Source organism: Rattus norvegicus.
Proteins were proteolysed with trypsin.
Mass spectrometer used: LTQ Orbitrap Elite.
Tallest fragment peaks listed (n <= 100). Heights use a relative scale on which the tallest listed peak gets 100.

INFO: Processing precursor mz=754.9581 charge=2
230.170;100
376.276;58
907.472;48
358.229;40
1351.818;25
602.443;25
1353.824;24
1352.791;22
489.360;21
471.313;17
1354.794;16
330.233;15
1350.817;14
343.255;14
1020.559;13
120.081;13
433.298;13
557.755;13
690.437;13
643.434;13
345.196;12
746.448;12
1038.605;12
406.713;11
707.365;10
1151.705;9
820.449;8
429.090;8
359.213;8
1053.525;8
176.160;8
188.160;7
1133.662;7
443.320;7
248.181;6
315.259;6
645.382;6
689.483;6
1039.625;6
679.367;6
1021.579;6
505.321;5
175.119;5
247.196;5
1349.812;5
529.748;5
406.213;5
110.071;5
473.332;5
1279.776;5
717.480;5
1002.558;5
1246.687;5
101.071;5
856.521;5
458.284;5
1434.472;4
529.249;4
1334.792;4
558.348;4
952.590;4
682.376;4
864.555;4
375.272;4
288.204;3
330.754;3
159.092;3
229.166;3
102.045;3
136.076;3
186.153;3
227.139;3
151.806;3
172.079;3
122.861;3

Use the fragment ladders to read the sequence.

At charge 2+, a precursor m/z of 754.9581 gives a neutral mass of 1507.902 Da.

y series, C-terminal residue first, counted from water plus a proton (19.018):
y1 376.276: +357.258 = K(+229.16)
y2 489.360: +113.084 = L/I
y3 602.443: +113.083 = L/I
y4 717.480: +115.037 = D
y5 864.555: +147.075 = F
y7 1038.605: +174.050 = possibly S + S
y8 1151.705: +113.100 = L/I
What remains between the final y ion and the whole peptide (MH+)? 357.20 = Q with the terminal +229.16

b ladder, read from the N-terminal end, beginning with a proton (1.007):
b1 358.229: +357.222 = Q with the terminal +229.16
b2 471.313: +113.084 = L/I
b3 558.348: +87.035 = S
b4 645.382: +87.034 = S
b6 907.472: +262.090 = possibly D + F, or M + M (order not shown)
b7 1020.559: +113.087 = L/I
Gap from the last b ion to MH+ - H2O: 470.34 = possibly K(+229.16) + L/I (order not shown)

The matched peptide is [+229.1629]-QISSFDLLK[+229.1629], calculated mass 1507.902 Da. Telling L from I takes more than these masses.

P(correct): 0.99
Assignments:
imm Q	101.071
imm F	120.081
tag ion	230.170
a1	330.233
b1	358.229
y1	376.276
a2	443.320
b2	471.313
y2	489.360
b3	558.348
y3	602.443
b4	645.382
y4	717.480
p-NH3(2+)	746.448
y5	864.555
b6	907.472
b7-H2O	1002.558
b7	1020.559
y7-NH3	1021.579
y7	1038.605
y8	1151.705